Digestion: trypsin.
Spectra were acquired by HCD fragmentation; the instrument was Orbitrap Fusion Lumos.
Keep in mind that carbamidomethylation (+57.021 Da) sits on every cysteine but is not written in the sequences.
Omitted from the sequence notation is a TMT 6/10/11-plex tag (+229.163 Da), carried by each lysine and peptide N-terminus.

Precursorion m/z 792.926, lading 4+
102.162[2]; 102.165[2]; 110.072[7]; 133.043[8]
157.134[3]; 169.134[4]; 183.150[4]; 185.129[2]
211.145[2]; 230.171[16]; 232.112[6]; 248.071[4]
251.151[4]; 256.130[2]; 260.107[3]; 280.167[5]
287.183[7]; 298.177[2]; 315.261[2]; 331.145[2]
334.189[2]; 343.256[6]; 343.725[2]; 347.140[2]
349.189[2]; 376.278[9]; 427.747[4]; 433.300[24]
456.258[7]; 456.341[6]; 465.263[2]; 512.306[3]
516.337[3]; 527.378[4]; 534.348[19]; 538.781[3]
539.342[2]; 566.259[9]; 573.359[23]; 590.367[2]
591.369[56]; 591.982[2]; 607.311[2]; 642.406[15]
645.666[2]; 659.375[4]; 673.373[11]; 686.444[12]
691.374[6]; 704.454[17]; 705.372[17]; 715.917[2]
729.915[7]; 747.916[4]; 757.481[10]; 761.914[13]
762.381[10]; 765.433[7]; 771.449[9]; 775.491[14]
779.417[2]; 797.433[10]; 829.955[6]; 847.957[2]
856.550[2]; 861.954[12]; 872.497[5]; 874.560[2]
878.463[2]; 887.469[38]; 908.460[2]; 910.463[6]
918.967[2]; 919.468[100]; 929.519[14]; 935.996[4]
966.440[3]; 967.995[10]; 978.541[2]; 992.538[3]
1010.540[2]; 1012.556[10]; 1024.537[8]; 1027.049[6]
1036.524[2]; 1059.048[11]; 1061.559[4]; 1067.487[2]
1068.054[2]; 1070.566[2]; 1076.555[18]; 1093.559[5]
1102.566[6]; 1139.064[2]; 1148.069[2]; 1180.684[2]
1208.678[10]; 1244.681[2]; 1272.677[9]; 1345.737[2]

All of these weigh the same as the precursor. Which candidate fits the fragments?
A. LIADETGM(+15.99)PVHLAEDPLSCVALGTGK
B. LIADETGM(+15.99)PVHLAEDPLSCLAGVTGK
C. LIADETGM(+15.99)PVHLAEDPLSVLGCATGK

Choose A, LIADETGM(+15.99)PVHLAEDPLSCVALGTGK.

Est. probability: 99%
Labelled peaks: 919.468 b15++, 591.369 y4+, 433.300 y2+, 573.359 y4-H2O+, 534.348 y3+, 1076.555 b8+, 705.372 b11++, 704.454 y5+, 230.171 intact tag, 642.406 b4+, 929.519 b7+, 775.491 y6+, 761.914 b12++, 861.954 b14++, 686.444 y5-H2O+, 1059.048 b18-H2O++, 757.481 y6-H2O+, 797.433 b13++, 967.995 b16++, 1012.556 b8-CH4SO+, 1208.678 b10-CH4SO+, 376.278 y1+, 771.449 b5+, 1272.677 b10+, 133.043 imm(C(cam)), 1024.537 b17++, 287.183 y4-H2O++, 110.072 imm(H), 343.256 b1+, 910.463 b15-H2O++, 456.341 b2+, 232.112 internal-CV-CO, 280.167 internal-PLS-H2O, 872.497 b6+, 183.150 internal-PL-CO, 527.378 b3+, 248.071 internal-SC, 251.151 internal-HL, 260.107 internal-CV, 516.337 y3-H2O+, 157.134 internal-IA-CO, 298.177 internal-PLS, 343.725 y5-H2O++, 315.261 a1+, 331.145 internal-CVA, 1068.054 b18++, 347.140 internal-SCV, 1139.064 b19-H2O++, 779.417 y13-H2O++, 334.189 internal-PVH, 211.145 internal-PL, 1244.681 a10+, 1148.069 b19++, 856.550 y7-H2O+, 1345.737 b11-CH4SO+, 185.129 internal-IA, 874.560 y7+